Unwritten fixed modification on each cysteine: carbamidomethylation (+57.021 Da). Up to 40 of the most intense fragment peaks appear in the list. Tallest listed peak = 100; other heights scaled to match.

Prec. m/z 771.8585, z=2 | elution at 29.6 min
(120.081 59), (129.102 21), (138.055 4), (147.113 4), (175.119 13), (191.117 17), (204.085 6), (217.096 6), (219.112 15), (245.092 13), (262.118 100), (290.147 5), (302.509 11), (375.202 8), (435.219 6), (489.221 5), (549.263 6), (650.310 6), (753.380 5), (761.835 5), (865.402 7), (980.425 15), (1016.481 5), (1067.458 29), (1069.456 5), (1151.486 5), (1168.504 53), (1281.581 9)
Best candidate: FNITSDNTTNNSSK
ID confidence: high, 99%
Competing matches: none in contention
Share of listed intensity explained: 77%
Cleavages seen: 9 of 13
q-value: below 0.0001
Taxon: Nasonia vitripennis
Explained peaks:
147.113  y1
435.219  y4
549.263  y5
650.310  y6
865.402  y8
980.425  y9
1067.458  y10
1168.504  y11
1281.581  y12
262.118  b2
375.202  b3
129.102  y1-H2O
1151.486  y11-NH3
245.092  b2-NH3
120.081  Imm-F

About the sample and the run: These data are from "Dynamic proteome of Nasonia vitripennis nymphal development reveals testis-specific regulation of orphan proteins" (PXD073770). Species: Nasonia vitripennis. Digestion protease: trypsin. Acquisition was done on Q Exactive HF.